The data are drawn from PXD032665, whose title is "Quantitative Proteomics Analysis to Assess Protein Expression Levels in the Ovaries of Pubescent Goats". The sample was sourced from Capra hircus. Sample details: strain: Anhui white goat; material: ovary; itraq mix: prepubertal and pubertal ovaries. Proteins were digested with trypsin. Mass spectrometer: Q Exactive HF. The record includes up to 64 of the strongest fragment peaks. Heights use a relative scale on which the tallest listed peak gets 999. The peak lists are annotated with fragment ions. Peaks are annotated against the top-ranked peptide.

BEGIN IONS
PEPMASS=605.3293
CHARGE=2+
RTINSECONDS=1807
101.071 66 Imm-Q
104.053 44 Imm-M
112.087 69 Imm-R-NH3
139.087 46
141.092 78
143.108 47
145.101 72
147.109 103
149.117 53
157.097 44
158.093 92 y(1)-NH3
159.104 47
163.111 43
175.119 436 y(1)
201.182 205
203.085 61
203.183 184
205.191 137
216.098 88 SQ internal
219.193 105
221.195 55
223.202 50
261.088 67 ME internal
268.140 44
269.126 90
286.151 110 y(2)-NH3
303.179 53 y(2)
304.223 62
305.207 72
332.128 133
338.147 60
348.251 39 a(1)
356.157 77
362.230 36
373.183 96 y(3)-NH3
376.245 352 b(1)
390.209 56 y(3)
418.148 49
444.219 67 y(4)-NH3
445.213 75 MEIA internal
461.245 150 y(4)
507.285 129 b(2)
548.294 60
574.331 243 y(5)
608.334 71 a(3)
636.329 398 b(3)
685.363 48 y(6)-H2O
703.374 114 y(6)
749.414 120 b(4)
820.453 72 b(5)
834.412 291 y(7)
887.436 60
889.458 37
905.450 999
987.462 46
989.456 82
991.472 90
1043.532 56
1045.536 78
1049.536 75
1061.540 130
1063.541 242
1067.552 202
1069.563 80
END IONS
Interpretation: [iTRAQ8plex]-AMEIASQR (0.99)
Chemical formula: C43[13C]7H88N15[15N]O16S | Calculated monoisotopic mass: 1208.6490 Da | Error: -4.1 ppm | Intensity explained: 44% | Cleavages seen: 7 of 7 | From protein: Serine/threonine-protein kinase RIO1 (RIOK1, A0A8C2RI83) | Neutral mass: 1208.644 Da